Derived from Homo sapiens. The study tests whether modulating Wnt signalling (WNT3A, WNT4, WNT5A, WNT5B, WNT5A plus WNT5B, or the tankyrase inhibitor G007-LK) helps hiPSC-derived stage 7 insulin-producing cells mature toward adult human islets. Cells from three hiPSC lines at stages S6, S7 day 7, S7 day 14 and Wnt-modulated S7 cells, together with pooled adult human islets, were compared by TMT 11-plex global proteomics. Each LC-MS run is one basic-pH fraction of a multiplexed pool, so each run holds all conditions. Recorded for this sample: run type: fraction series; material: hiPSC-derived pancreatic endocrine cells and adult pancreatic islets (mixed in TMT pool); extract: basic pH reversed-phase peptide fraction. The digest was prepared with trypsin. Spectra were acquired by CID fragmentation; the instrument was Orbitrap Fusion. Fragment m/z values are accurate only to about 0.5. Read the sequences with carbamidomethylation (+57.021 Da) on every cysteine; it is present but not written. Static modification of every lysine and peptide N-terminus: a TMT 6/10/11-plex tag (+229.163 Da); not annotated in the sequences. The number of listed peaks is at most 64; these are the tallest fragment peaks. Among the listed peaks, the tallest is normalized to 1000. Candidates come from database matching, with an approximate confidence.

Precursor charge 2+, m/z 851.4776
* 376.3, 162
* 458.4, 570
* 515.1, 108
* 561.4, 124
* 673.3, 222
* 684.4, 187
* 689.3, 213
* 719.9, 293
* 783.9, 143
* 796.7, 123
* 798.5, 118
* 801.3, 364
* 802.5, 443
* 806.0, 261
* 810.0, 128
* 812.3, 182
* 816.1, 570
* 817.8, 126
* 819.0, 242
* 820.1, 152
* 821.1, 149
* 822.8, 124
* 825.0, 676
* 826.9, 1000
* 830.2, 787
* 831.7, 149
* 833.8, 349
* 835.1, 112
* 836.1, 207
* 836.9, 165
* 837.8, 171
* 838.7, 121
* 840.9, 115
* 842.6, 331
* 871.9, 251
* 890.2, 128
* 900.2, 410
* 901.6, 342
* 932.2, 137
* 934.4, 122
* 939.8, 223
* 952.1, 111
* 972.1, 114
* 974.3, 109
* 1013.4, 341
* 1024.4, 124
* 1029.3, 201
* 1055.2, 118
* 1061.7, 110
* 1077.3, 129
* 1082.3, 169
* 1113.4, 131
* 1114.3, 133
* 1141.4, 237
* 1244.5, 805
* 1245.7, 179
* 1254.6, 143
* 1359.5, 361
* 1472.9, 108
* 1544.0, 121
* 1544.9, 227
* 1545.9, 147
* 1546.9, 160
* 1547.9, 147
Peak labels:
| m/z | ion |
|---|---|
| 561.4 | y4 |
| 689.3 | y5 +Q |
| 802.5 | y6 +L |
| 901.6 | y7 +V |
| 1029.3 | y8 +Q |
| 515.1 | y8(2+) |
| 1244.5 | y10 +SQ |
| 1359.5 | y11 +D |
| 458.4 | b2 +LD |
| 673.3 | b4 +SQ |
| 801.3 | b5 +Q |
| 900.2 | b6 +V |
| 1013.4 | b7 +L |
| 1141.4 | b8 +Q |
| 1254.6 | b9 +L |
| 842.6 | precursor-H2O(2+) |
| 1245.7 | y10 isotope |
Assignment: LDSQQVLQLCLR
How sure: 0.99
Alternatives: none
Elemental formula: C70[13C]4H129N20[15N]O22S; Mass error: -2.3 ppm; Share of listed intensity explained: 35%; Bond coverage: 8 of 11; Species: Homo sapiens; Observed mass: 1700.941 Da